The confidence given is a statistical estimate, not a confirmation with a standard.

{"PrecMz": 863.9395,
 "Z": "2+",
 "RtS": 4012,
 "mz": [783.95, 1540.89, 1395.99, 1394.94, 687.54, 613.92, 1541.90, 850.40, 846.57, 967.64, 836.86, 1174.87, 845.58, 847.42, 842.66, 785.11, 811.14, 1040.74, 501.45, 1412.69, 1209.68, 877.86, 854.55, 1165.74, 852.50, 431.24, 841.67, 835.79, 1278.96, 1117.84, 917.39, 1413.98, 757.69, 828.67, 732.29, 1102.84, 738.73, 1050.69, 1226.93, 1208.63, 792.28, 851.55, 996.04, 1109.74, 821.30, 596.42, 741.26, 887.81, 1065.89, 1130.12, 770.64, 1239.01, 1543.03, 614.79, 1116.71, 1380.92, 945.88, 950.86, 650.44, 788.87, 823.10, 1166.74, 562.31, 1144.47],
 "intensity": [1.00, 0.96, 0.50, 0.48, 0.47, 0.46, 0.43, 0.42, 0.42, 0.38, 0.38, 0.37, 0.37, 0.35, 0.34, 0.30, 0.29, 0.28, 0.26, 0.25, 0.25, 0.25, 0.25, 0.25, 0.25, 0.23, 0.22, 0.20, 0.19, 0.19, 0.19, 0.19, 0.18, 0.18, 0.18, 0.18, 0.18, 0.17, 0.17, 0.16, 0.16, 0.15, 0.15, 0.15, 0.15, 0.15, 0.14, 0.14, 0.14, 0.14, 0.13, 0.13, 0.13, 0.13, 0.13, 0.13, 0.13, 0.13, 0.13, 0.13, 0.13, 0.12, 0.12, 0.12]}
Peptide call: SPYTLDSLYWSVKPA
Assignment confidence: 99%
Competing matches: n/a
Mods: none
Molecular formula: C82H119N17O24
Calculated mass: 1725.8614 Da
Precursor mass error: +1.8 ppm
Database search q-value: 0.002
Residues whose order the peaks leave open: S1-T4, S7-L8, S11-V12, P14-A15
Fragment matches:
- y5+, 501.45
- y6+, 687.54
- y7+, 850.40
- y9+, 1050.69
- y10+, 1165.74
- y11+, 1278.96
- b5+, 562.31
- b9+, 1040.74
- b12+, 1412.69
- b13+, 1540.89
- b4-H2O+, 431.24
- b10-H2O+, 1208.63
- y7+ 13C, 851.55
- y10+ 13C, 1166.74
- b13+ 13C, 1541.90

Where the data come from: Source species: Homo sapiens. The protease here was trypsin. Acquired on LTQ Orbitrap Velos with CID. Fragment tolerance: 0.5 m/z.